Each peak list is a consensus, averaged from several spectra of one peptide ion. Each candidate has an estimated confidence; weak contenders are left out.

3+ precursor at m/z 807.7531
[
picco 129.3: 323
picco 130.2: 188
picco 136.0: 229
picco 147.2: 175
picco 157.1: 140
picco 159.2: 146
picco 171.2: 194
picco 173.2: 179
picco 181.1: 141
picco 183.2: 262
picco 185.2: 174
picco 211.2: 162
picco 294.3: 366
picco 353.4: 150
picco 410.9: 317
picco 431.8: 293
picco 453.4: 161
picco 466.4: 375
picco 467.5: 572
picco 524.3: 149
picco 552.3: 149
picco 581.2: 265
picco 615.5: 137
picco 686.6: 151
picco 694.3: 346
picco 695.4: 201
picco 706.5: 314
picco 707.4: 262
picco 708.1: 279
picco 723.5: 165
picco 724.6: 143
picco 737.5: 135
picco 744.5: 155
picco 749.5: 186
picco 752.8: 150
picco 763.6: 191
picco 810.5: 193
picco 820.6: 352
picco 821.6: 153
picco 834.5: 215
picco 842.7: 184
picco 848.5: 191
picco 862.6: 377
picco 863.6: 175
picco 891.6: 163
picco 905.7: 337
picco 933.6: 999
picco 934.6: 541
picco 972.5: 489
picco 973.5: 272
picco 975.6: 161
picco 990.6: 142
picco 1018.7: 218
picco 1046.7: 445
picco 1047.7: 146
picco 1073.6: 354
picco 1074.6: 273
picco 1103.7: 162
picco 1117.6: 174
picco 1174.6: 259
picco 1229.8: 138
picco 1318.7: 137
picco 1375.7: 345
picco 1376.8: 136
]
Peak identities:
m/z 147.2: y1
m/z 159.2: imm(W)
m/z 183.2: a2
m/z 211.2: b2
m/z 294.3: y2
m/z 431.8: b7^2+
m/z 466.4: y4
m/z 467.5: b8^2+
m/z 552.3: b10^2+
m/z 581.2: b11^2+ or y5
m/z 615.5: b12-H2O^2+
m/z 694.3: y6
m/z 695.4: y6 iso1
m/z 763.6: b6
m/z 862.6: b7
m/z 863.6: b7 iso1
m/z 933.6: b8
m/z 934.6: b8 iso1
m/z 972.5: y8
m/z 973.5: y8 iso1
m/z 1018.7: a9
m/z 1046.7: b9
m/z 1047.7: b9 iso1
m/z 1073.6: y9
m/z 1074.6: y9 iso1
m/z 1103.7: b10
m/z 1174.6: y10
m/z 1229.8: b12-H2O
m/z 1318.7: y12
m/z 1375.7: y13
m/z 1376.8: y13 iso1
Sequence: LPWRPLVAIGGSTTYDLDGDFK
Probability: 99%
Mods: none; Order taken from the database: L1-P2, W3-L6, G11-S12, Y15-D16, L17-D18, G19-D20

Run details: The sample was sourced from Zea mays. Fragmentation method: HCD. Low-resolution MS/MS; allow 0.5 m/z on fragment masses.